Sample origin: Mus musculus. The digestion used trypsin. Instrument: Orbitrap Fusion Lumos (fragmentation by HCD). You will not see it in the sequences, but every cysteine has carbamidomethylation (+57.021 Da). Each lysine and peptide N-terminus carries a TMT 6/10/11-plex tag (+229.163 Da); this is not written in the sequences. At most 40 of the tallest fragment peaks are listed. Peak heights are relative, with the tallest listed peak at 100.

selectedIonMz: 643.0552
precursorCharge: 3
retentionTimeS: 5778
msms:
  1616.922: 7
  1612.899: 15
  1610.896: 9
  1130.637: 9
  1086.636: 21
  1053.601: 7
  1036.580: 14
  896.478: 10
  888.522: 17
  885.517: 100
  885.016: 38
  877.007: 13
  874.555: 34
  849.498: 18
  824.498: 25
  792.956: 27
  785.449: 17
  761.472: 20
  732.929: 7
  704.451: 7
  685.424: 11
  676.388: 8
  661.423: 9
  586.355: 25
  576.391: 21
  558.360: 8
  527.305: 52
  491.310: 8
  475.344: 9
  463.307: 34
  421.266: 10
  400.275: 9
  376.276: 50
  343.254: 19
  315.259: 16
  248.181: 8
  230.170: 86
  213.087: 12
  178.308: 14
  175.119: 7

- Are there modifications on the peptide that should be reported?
  No.

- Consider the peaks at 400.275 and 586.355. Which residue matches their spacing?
  A residue mass of 186.079, that of tryptophan (W), matches the observed gap of 186.080.

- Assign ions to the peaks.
  376.276 is y1, 463.307 is y2, 576.391 is y3, 704.451 is y4, 761.472 is y5, 874.555 is y6, 1086.636 is y8, 792.956 is y12^2, 343.254 is b1, 400.275 is b2, 586.355 is b3, 685.424 is b4, 421.266 is b5^2, 1053.601 is b7, 527.305 is b7^2, 676.388 is b10^2, 732.929 is b11^2, 824.498 is b5-17, 1036.580 is b7-17, 315.259 is a1, 558.360 is a3, 213.087 is int PD, 230.170 is whole tag

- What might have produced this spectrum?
  1. LGWVRPDLGQLSK [confident]

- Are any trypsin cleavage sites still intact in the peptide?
  Missed cleavages: none.

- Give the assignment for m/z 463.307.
  mz=463.307; ion=y2; description=the last 2 residues (SK), charge 1+